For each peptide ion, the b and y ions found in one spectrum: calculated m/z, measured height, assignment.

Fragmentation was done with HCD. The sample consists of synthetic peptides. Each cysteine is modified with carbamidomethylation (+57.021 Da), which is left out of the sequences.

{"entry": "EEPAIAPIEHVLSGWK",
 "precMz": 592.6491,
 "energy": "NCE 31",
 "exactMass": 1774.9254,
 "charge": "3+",
 "ions": {"147.1128": [8, "y1"], "259.0925": [18, "b2"], "333.1921": [1, "y2"], "390.2136": [5, "y3"], "413.7321": [10, "y7^2"], "477.2456": [13, "y4"], "478.2534": [7, "y8^2"], "534.7955": [4, "y9^2"], "583.3218": [100, "y10^2"], "590.3297": [22, "y5"], "618.8404": [80, "y11^2"], "675.3824": [24, "y12^2"], "689.3981": [19, "y6"], "710.9010": [24, "y13^2"], "759.4274": [18, "y14^2"], "826.4570": [19, "y7"], "955.4996": [18, "y8"], "1068.5836": [7, "y9"], "1165.6365": [40, "y10"], "1236.6736": [11, "y11"], "1349.7576": [1, "y12"]}}

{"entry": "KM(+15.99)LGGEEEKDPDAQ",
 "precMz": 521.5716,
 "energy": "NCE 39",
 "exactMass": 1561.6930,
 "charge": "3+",
 "ions": {"147.0764": [100, "y1"], "195.1145": [6, "b3^2"], "218.1135": [21, "y2"], "252.1360": [2, "b5^2"], "276.1376": [12, "b2"], "389.2217": [9, "b3"], "430.1932": [8, "y4"], "446.2432": [5, "b4"], "503.2646": [13, "b5"], "545.2202": [2, "y5"], "567.2608": [34, "b10^2"], "615.7872": [4, "b11^2"], "632.3073": [21, "b6"], "673.3007": [18, "b12^2"], "673.3151": [18, "y6"], "708.8192": [4, "b13^2"], "761.3498": [8, "b7"], "802.3577": [2, "y7"], "890.3924": [9, "b8"], "1018.4874": [2, "b9"], "1133.5143": [5, "b10"]}}

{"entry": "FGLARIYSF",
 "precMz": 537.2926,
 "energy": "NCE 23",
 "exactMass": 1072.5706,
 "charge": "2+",
 "ions": {"166.0863": [52, "y1"], "205.0972": [30, "b2"], "253.1183": [90, "y2"], "273.1634": [4, "b5^2"], "318.1812": [16, "b3"], "389.2183": [5, "b4"], "411.2371": [8, "b7^2"], "416.1816": [12, "y3"], "435.2476": [16, "y7^2"], "454.7531": [29, "b8^2"], "463.7584": [4, "y8^2"], "529.2657": [3, "y4"], "545.3195": [11, "b5"], "658.4035": [27, "b6"], "685.3668": [21, "y5"], "756.4039": [60, "y6"], "821.4669": [100, "b7"], "869.4880": [37, "y7"], "908.4988": [66, "b8"], "926.5094": [55, "y8"]}}

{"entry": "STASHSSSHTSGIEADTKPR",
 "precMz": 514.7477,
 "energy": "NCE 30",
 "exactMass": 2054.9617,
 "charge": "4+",
 "ions": {"175.1190": [3, "y1"], "189.0870": [5, "b2"], "251.1608": [17, "y4^2"], "272.1717": [100, "y2"], "308.6743": [1, "y5^2"], "344.1928": [5, "y6^2"], "347.1561": [1, "b4"], "400.2667": [2, "y3"], "408.7141": [1, "y7^2"], "441.6887": [3, "b9^2"], "484.2150": [1, "b5"], "492.2125": [1, "b10^2"], "493.7669": [2, "y9^2"], "501.3144": [4, "y4"], "524.9253": [2, "y15^3"], "537.2829": [5, "y10^2"], "564.2393": [3, "b12^2"], "570.6116": [6, "y16^3"], "587.8068": [5, "y11^2"], "599.6223": [6, "y17^3"], "616.3413": [3, "y5"], "620.7812": [3, "b13^2"], "623.3013": [10, "y18^3"], "685.3026": [6, "b14^2"], "687.3784": [3, "y6"], "720.8211": [1, "b15^2"], "745.3111": [2, "b8"], "778.3346": [7, "b16^2"], "786.8843": [1, "y15^2"], "816.4210": [3, "y7"]}}

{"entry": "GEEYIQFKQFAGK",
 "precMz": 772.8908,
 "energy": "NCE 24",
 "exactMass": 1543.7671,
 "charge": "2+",
 "ions": {"147.1128": [65, "y1"], "187.0713": [72, "b2"], "204.1343": [79, "y2"], "275.1714": [47, "y3"], "316.1139": [88, "b3"], "479.1772": [60, "b4"], "550.2984": [36, "y5"], "592.2613": [44, "b5"], "615.3375": [48, "y10^2"], "678.3933": [44, "y6"], "679.8588": [88, "y11^2"], "825.4617": [52, "y7"], "953.5203": [100, "y8"], "995.4833": [47, "b8"], "1066.6044": [59, "y9"]}}

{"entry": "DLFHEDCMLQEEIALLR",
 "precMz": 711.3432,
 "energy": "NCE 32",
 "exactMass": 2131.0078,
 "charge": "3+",
 "ions": {"175.1190": [83, "y1"], "229.1183": [65, "b2"], "288.2030": [12, "y2"], "401.2871": [20, "y3"], "472.3242": [80, "y4"], "585.4083": [57, "y5"], "642.2882": [19, "b5"], "714.4509": [63, "y6"], "843.4935": [97, "y7"], "917.3458": [82, "b7"], "971.5520": [100, "y8"], "1048.3862": [91, "b8"], "1161.4703": [18, "b9"]}}

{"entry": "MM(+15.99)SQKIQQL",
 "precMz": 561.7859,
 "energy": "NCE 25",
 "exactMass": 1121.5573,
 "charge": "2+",
 "ions": {"132.1019": [6, "y1"], "260.1605": [42, "y2"], "279.0832": [59, "b2"], "366.1152": [8, "b3"], "368.1800": [1, "b6^2"], "388.2191": [13, "y3"], "432.2093": [14, "b7^2"], "494.1738": [12, "b4"], "496.2386": [67, "b8^2"], "501.3031": [4, "y4"], "622.2687": [10, "b5"], "629.3981": [14, "y5"], "735.3528": [32, "b6"], "757.4567": [9, "y6"], "844.4887": [100, "y7"], "863.4114": [61, "b7"], "991.5241": [16, "y8"]}}

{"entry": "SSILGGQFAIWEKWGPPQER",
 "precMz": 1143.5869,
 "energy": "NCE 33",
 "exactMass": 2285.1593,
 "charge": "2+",
 "ions": {"175.0713": [4, "b2"], "175.1190": [18, "y1"], "288.1554": [27, "b3"], "304.1616": [4, "y2"], "401.2395": [11, "b4"], "432.2201": [1, "y3"], "458.2609": [6, "b5"], "515.2824": [6, "b6"], "529.2729": [16, "y4"], "626.3256": [66, "y5"], "643.3409": [11, "b7"], "656.8253": [3, "y10^2"], "683.3471": [100, "y6"], "748.8859": [1, "y12^2"], "790.4094": [10, "b8"], "822.4201": [8, "y13^2"], "861.4465": [15, "b9"], "869.4265": [73, "y7"], "886.4493": [2, "y14^2"], "914.9601": [8, "y15^2"], "943.4708": [19, "y16^2"], "974.5306": [9, "b10"], "997.5214": [45, "y8"], "1000.0129": [23, "y17^2"], "1056.5549": [7, "y18^2"], "1100.0709": [3, "y19^2"], "1126.5640": [42, "y9"], "1160.6099": [2, "b11"], "1289.6525": [4, "b12"], "1312.6433": [73, "y10"], "1425.7274": [26, "y11"], "1496.7645": [26, "y12"], "1603.8268": [4, "b14"], "1643.8329": [12, "y13"], "1660.8481": [2, "b15"], "1828.9130": [2, "y15"], "1885.9344": [6, "y16"]}}

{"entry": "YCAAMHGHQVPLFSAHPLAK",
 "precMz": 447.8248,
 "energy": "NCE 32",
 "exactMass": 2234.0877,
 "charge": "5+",
 "ions": {"147.1128": [24, "y1"], "189.1201": [3, "y5^3"], "214.6470": [13, "y4^2"], "218.1499": [33, "y2"], "283.1765": [8, "y5^2"], "310.1233": [4, "b8^3"], "318.6950": [4, "y6^2"], "324.1013": [30, "b2"], "331.2340": [10, "y3"], "352.8094": [3, "b9^3"], "360.8782": [23, "y10^3"], "362.2110": [15, "y7^2"], "395.1384": [13, "b3"], "428.2867": [100, "y4"], "435.7452": [30, "y8^2"], "464.6813": [40, "b8^2"], "466.1755": [10, "b4"], "492.2873": [8, "y9^2"], "528.7106": [20, "b9^2"], "540.8137": [14, "y10^2"], "565.3456": [14, "y5"], "578.2448": [8, "b10^2"], "723.4148": [42, "y7"], "791.2963": [3, "b7"], "870.4832": [48, "y8"], "928.3552": [9, "b8"], "983.5673": [14, "y9"]}}